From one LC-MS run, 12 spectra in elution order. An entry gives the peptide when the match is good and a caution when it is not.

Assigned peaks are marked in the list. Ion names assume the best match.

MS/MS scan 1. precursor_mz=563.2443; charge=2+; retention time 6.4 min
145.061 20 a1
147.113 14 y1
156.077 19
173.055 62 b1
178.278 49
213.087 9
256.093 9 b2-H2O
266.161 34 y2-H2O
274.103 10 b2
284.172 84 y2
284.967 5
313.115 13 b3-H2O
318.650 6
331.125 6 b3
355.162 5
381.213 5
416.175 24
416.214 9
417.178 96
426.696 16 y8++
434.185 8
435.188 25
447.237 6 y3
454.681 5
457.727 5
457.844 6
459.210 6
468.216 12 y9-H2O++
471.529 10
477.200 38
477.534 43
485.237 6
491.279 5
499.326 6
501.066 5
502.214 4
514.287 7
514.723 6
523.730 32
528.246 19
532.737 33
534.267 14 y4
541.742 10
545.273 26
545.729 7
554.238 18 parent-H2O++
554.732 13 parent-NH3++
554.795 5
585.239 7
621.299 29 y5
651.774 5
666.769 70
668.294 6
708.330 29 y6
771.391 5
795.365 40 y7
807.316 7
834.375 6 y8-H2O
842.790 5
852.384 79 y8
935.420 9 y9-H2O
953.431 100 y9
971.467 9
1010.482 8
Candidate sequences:
1. [+43.0058]-ETGSSSSYHK - 90%
Molecular formula: C45H68N14O20 | Calculated monoisotopic mass: 1124.4734 Da | Explained intensity: 48% | Source protein: NK-tumor recognition protein (NKTR, P30414) | Stretches of unproven order: none

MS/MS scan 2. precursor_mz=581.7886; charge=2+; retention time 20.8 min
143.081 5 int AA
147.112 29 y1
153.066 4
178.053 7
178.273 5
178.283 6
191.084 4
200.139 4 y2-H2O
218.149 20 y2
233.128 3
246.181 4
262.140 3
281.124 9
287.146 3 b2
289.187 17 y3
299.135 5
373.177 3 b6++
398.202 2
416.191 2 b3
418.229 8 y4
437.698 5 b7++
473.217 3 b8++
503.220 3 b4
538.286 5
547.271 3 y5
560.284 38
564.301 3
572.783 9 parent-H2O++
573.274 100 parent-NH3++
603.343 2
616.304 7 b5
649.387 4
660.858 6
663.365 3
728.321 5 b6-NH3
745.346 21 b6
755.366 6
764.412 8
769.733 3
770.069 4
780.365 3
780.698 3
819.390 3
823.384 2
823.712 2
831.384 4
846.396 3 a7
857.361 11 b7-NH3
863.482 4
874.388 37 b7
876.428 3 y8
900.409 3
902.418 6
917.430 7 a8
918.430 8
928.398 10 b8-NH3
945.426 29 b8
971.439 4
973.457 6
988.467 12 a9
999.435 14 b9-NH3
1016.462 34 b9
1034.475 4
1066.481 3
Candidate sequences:
1. [+43.0058]-SRESLEEAAK - 85%
2. other - 15%
Molecular formula: C46H79N15O20 | Calculated monoisotopic mass: 1161.5626 Da | Explained intensity: 68% | Stretches of unproven order: S1-R2

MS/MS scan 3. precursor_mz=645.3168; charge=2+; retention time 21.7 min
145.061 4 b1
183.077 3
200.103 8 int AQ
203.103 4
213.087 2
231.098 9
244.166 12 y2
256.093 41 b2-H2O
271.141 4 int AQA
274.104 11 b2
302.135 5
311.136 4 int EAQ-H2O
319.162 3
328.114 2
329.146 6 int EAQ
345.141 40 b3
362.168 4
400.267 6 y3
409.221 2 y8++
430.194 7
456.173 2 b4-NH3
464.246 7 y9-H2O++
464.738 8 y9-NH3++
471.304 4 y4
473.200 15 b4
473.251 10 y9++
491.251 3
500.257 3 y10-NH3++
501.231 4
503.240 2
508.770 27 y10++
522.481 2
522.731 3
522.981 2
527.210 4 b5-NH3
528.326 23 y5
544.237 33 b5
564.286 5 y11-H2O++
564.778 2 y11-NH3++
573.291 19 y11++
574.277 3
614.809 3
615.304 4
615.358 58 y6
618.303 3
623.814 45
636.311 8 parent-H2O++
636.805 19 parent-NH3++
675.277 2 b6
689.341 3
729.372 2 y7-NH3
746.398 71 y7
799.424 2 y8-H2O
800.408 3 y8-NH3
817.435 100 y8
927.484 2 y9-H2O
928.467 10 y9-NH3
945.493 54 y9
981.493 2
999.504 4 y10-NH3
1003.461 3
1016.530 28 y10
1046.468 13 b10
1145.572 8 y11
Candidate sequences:
1. [+43.0058]-TEAQAMSGARPK - 90%
Molecular formula: C51H88N18O19S | Calculated monoisotopic mass: 1288.6194 Da | Explained intensity: 85% | Source protein: G-protein coupled receptor-associated sorting protein 2 (GPRASP2, Q96D09) | Stretches of unproven order: P11-K12

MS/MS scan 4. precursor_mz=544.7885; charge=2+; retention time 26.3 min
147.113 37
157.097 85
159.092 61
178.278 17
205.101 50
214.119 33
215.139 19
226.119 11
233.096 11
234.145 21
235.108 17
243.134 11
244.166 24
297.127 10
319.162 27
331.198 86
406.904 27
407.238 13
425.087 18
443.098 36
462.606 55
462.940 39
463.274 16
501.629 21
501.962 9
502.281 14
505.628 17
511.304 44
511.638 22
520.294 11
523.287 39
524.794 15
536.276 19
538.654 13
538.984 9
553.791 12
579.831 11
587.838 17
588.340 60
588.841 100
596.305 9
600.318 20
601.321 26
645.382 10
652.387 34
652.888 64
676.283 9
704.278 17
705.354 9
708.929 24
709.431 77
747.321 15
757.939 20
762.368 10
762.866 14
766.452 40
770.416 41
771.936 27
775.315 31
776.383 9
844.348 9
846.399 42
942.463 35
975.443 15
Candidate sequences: unknown

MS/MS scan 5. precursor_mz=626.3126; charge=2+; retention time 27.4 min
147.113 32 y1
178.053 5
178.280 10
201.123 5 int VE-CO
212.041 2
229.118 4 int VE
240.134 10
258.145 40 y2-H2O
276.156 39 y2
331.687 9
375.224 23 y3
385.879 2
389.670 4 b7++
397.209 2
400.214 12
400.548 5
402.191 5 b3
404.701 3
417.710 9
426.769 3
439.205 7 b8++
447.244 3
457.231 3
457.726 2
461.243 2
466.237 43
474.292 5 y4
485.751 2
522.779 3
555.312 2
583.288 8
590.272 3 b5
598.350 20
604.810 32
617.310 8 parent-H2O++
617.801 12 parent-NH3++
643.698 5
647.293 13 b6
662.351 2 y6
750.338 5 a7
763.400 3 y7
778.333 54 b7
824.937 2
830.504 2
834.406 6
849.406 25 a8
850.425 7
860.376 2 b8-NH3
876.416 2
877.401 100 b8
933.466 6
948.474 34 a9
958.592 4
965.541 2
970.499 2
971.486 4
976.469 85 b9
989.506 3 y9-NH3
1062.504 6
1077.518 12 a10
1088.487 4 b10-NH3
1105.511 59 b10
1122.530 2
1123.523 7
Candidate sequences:
1. [+43.0058]-AMRSTGMVVEK - 85%
2. other - 15%
Molecular formula: C50H90N16O17S2 | Calculated monoisotopic mass: 1250.6111 Da | Explained intensity: 70% | Source protein: Folliculin-interacting protein 1 (FNIP1, Q8TF40) | Stretches of unproven order: A1-R3

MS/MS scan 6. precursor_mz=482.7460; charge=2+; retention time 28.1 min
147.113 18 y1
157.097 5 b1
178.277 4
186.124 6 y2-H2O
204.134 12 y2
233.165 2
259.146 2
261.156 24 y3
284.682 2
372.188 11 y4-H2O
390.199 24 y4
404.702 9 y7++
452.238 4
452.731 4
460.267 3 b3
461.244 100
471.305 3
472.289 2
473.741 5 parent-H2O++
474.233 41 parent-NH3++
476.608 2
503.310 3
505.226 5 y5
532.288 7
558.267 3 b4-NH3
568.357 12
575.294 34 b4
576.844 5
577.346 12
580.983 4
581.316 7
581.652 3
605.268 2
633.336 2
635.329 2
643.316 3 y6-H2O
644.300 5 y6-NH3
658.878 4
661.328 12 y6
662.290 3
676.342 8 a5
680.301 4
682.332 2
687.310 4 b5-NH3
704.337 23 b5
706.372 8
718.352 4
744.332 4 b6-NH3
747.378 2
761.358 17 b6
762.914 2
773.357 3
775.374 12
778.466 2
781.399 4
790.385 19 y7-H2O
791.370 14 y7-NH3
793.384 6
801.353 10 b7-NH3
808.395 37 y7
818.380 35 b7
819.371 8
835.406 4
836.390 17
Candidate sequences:
1. [+43.0058]-IFRDEGGK - 90%
Molecular formula: C41H65N13O14 | Calculated monoisotopic mass: 963.4774 Da | Explained intensity: 59% | Source protein: ADP/ATP translocase 3 (SLC25A6, P12236) | Stretches of unproven order: none

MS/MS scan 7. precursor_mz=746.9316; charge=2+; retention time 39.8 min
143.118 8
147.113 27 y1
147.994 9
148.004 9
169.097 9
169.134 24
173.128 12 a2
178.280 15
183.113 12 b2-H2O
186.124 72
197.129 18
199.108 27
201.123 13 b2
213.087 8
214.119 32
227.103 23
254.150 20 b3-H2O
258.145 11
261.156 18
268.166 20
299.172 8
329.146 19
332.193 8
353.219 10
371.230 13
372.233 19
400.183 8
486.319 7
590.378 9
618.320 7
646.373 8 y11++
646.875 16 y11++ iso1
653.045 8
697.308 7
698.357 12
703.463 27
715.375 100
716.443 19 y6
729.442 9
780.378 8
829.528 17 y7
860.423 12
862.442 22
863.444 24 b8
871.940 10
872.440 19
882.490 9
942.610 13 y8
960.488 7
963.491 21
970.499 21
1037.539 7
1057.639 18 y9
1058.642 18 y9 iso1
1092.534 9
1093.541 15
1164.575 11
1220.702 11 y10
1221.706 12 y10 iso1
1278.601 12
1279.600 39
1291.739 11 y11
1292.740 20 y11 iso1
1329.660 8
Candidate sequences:
1. VTAYDLLSNRVIK isolated at M+1 - 99%
Molecular formula: C67H114N18O20 | Calculated monoisotopic mass: 1490.8457 Da | Explained intensity: 25% | Source protein: PMS1 protein homolog 1 (PMS1, P54277) | Stretches of unproven order: V1-T2, N9-I12

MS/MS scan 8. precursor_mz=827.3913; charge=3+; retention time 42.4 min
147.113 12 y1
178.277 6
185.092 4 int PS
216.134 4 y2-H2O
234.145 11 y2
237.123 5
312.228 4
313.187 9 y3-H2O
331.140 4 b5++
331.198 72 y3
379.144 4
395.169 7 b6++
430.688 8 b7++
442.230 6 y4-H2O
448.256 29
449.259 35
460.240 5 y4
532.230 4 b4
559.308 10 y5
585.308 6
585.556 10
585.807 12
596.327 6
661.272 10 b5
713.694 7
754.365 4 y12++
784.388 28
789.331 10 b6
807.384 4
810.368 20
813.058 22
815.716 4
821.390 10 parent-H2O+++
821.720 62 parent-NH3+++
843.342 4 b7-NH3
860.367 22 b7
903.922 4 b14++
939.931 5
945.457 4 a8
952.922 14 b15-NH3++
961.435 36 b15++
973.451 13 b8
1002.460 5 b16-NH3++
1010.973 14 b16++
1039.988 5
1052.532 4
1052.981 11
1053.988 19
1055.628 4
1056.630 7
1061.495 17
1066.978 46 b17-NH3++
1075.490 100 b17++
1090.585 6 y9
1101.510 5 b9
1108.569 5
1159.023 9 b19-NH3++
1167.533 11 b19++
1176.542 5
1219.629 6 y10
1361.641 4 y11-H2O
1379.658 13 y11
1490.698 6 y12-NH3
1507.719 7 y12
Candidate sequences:
1. [+43.0058]-RC[+57.0215]TAEQALQC[+57.0215]EFLRDVEPSK - 65%
2. other - 35%

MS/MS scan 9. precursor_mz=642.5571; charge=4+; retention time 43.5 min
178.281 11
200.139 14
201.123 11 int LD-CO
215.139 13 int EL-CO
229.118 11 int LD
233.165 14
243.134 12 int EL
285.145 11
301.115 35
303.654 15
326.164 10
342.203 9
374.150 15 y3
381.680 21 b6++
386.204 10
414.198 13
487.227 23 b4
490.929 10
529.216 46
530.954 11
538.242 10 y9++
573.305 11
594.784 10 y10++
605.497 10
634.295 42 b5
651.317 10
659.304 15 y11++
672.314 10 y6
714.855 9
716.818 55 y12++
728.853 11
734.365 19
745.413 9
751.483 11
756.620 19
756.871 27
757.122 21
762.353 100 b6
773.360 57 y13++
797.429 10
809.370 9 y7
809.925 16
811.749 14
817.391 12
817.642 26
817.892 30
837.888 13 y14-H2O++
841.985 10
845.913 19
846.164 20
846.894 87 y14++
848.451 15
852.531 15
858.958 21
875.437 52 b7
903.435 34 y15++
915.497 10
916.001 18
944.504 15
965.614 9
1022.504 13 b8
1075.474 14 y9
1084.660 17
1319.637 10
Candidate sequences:
1. NRESFQIFLDELHEHGQLHSM - 99%
Molecular formula: C112H167N33O35S | Calculated monoisotopic mass: 2566.2023 Da | Explained intensity: 49% | Stretches of unproven order: N1-S4, H13-E14, G16-L18, H19-M21

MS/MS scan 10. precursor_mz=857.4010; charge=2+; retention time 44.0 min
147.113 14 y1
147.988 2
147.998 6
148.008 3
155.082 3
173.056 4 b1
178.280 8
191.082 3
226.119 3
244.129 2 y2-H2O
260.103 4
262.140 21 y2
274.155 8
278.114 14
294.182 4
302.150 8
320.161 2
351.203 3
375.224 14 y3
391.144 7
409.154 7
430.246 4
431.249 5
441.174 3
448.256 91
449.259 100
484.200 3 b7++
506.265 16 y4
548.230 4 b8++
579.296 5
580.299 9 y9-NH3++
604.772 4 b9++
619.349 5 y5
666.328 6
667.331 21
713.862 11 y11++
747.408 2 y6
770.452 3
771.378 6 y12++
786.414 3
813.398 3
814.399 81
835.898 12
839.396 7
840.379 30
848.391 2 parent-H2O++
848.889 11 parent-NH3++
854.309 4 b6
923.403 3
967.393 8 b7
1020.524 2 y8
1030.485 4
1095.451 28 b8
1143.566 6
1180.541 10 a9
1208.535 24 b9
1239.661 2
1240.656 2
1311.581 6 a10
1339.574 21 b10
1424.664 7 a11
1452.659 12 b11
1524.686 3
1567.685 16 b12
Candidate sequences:
1. [+43.0058]-EDYSRC[+57.0215]LQIMLDK - 85%
2. other - 15%
Molecular formula: C71H116N20O25S2 | Calculated monoisotopic mass: 1712.7862 Da | Explained intensity: 36% | Source protein: E3 SUMO-protein ligase ZNF451 (ZNF451, Q9Y4E5) | Stretches of unproven order: Y3-R5

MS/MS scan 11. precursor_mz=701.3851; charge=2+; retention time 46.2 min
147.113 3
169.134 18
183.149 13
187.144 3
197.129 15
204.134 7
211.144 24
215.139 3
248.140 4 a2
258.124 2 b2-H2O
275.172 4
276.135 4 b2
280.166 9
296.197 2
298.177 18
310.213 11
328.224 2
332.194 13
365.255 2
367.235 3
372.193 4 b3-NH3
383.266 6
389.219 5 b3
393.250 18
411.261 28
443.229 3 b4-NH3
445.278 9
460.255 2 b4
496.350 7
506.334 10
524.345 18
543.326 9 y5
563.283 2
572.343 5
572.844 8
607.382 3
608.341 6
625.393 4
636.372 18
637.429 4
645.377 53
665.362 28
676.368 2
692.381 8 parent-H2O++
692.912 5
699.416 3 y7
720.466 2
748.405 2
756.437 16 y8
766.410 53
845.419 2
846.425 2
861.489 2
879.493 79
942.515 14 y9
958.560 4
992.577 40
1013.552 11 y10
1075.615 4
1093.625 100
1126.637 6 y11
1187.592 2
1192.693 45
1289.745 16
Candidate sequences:
1. QFLAWGGVPLGRT - 90%
Molecular formula: C66H100N18O16 | Calculated monoisotopic mass: 1400.7565 Da | Explained intensity: 11% | Source protein: Centrosomal protein of 192 kDa (CEP192, Q8TEP8) | Stretches of unproven order: Q1-F2, G7-V8, P9-T13

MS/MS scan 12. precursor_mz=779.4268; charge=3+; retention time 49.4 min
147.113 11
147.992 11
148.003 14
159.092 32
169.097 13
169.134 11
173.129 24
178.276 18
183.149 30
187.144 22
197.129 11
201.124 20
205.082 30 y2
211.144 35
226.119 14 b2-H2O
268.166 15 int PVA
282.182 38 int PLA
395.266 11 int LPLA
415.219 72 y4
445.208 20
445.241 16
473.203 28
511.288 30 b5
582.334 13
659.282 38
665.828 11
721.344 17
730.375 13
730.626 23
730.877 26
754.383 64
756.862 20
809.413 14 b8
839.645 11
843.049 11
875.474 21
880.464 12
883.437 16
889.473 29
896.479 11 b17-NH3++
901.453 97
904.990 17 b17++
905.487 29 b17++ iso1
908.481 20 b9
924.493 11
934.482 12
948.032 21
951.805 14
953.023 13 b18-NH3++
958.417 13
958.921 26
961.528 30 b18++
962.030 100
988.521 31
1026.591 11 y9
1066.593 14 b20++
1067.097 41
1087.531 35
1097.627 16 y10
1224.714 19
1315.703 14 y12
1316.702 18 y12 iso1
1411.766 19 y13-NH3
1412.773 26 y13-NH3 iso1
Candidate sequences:
1. DKPVAPSNVLSMAQLRTLPLAD - 90%
Molecular formula: C102H174N28O32S | Calculated monoisotopic mass: 2335.2570 Da | Explained intensity: 30% | Stretches of unproven order: D1-A5, P6-N8, S11-M12, Q14-T17, P19-L20, A21-D22

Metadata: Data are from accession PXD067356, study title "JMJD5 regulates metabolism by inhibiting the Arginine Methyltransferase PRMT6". The study covers Homo sapiens and Mus musculus. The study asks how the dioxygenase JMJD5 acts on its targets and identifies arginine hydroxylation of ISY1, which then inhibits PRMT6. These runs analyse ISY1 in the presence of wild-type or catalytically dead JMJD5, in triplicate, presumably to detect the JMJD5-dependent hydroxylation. Experimental condition: genotype: JMJD5 catalytically dead mutant. Digestion enzyme: trypsin. For these measurements the instrument was Orbitrap Fusion Lumos and fragmentation was done by HCD.